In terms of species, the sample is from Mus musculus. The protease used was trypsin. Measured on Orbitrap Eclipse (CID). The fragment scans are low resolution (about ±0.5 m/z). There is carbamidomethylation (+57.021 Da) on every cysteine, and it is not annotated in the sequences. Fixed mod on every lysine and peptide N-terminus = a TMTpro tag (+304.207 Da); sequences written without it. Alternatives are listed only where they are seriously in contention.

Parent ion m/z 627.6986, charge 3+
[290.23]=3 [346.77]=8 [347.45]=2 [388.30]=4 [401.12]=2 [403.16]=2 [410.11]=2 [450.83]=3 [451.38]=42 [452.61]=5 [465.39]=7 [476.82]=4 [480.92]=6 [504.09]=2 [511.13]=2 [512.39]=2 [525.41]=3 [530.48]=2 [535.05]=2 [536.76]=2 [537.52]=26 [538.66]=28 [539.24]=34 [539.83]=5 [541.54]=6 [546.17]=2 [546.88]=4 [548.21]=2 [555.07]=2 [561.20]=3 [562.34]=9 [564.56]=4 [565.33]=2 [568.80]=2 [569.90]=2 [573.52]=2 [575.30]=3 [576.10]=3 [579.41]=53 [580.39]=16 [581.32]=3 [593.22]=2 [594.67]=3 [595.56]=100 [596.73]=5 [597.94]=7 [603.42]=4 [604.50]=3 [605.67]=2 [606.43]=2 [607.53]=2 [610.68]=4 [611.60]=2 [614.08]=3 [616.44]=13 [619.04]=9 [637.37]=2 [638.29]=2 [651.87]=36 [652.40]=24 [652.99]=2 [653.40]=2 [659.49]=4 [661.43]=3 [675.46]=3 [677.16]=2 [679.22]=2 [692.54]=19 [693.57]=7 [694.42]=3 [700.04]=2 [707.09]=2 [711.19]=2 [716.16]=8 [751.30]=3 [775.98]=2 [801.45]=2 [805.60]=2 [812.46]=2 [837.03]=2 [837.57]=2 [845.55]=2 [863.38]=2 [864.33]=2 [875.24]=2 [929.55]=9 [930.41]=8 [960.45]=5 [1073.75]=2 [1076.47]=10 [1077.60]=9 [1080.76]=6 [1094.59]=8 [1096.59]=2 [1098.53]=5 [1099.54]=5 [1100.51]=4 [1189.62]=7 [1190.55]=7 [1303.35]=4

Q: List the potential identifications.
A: FGEYQFLLQK 99%

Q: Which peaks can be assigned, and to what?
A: 451.38 [y1]; 579.41 [y2]; 692.54 [y3]; 346.77 [y3^2]; 805.60 [y4]; 476.82 [y5^2]; 1080.76 [y6]; 638.29 [b3]; 929.55 [b5]; 465.39 [b5^2]; 1076.47 [b6]; 539.24 [b6^2]; 1189.62 [b7]; 595.56 [b7^2]; 651.87 [b8^2]; 562.34 [y2-17]; 675.46 [y3-17]; 580.39 [y2 iso1]; 693.57 [y3 iso1]

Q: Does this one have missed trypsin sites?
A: Zero.